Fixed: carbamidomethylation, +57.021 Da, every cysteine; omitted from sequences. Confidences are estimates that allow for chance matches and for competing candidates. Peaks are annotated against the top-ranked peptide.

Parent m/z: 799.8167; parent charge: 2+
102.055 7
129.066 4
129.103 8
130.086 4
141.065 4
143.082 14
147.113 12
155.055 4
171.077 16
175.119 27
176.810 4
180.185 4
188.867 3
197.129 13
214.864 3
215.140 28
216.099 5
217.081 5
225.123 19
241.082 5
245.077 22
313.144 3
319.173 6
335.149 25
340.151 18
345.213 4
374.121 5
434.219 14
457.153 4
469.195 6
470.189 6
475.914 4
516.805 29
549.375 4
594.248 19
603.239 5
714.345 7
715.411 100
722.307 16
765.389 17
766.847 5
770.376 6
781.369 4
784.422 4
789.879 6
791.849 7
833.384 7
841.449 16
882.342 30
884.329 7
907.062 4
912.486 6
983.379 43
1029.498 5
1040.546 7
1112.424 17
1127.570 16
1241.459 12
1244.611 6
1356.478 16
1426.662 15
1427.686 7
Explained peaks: {"a1": 102.055, "y1": 175.119, "a2": 215.140, "b2-H2O": 225.123, "y2": 335.149, "b3-H2O": 340.151, "int(DEE)": 374.121, "y3": 434.219, "b4-H2O": 469.195, "y4": 594.248, "y5": 722.307, "y6": 882.342, "y7": 983.379, "y8": 1112.424, "y9": 1241.459, "y10": 1356.478}
Candidate: ELDEETCQCVCR (99%)
PTMs: only the fixed ones
Formula: C60H99N19O26S3
Monoisotopic mass: 1597.6171 Da
Mass error: +1.1 ppm
Share of listed intensity explained: 40%
Species: Homo sapiens
Measured neutral mass: 1597.619 Da

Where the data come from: The sample was taken from Homo sapiens. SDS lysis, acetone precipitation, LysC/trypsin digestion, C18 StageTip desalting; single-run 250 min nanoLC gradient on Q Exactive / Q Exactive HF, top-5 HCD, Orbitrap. Experimental condition: material: cell line; strain: IOSE7576. Digestion protease: trypsin. The method of fragmentation was HCD.